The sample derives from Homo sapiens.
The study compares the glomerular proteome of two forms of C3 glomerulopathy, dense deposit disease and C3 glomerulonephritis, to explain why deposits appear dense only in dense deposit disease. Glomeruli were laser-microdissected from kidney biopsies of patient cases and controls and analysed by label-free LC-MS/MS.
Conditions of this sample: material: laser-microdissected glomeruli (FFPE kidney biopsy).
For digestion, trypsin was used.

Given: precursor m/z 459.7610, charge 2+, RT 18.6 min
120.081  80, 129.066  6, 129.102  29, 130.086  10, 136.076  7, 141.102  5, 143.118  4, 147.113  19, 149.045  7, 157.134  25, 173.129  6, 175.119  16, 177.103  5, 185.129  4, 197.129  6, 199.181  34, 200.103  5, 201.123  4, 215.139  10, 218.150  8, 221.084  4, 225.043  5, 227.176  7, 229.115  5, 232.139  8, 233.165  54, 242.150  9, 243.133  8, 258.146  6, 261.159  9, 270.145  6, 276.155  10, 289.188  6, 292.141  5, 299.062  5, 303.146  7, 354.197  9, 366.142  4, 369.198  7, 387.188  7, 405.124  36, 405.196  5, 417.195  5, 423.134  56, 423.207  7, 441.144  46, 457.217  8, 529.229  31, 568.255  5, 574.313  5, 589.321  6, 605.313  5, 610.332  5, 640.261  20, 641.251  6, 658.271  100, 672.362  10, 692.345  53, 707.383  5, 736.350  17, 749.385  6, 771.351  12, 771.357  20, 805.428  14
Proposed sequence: IISSIEQ[Deamidated]K (confidence 99%)
Theoretical neutral mass: 917.5070 Da; Error: +0.5 ppm; Explained intensity: 21%; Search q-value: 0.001; Source protein: 14-3-3 protein epsilon (YWHAE, P62258); Protein positions: 62-69; Neutral mass: 917.507 Da; Residues whose order the peaks leave open: S4-I5
Marked peaks:
| m/z | ion |
|---|---|
| 129.102 | y1-18 |
| 130.086 | y1-17 |
| 147.113 | y1 |
| 199.181 | a2 |
| 227.176 | b2 |
| 258.146 | y2-18 |
| 276.155 | y2 |
| 387.188 | y3-18 |
| 405.196 | y3 |
| 605.313 | y5 |
| 692.345 | y6 |
| 805.428 | y7 |